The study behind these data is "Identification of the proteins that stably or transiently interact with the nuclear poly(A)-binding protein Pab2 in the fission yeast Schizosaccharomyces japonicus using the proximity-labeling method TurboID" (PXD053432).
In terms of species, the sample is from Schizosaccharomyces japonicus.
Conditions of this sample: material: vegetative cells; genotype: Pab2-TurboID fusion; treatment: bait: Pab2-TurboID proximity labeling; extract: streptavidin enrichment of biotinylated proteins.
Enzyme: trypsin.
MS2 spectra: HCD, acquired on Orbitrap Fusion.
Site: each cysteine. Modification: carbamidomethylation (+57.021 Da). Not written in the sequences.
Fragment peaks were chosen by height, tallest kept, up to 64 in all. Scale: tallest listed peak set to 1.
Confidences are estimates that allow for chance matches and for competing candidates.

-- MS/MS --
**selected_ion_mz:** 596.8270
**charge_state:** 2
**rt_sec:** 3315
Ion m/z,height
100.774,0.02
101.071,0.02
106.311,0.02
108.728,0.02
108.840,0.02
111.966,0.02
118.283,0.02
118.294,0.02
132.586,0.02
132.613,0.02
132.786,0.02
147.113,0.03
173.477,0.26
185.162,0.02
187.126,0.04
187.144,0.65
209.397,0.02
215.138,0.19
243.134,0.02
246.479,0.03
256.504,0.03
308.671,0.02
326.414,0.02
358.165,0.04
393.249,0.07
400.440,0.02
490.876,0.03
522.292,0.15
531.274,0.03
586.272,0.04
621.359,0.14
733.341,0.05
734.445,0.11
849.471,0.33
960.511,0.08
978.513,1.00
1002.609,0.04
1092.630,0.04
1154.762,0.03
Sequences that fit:
  TLEDLVEFVK | high
Modified residues: none
Formula: C55H89N11O18
Calculated mass: 1191.6387 Da
Matched intensity: 75%
Protein match: Protein disulfide-isomerase (pdi1, B6JV82)
Protein positions: 448-457
Species: Schizosaccharomyces japonicus
Stretches of unproven order: T1-L2, F8-V9
Peak annotations:
y8 978.513
a2 187.144
y7 849.471
b2 215.138
y4 522.292
y5 621.359
y6 734.445
y8-H2O 960.511
y3 393.249
y1 147.113
int(LE) 243.134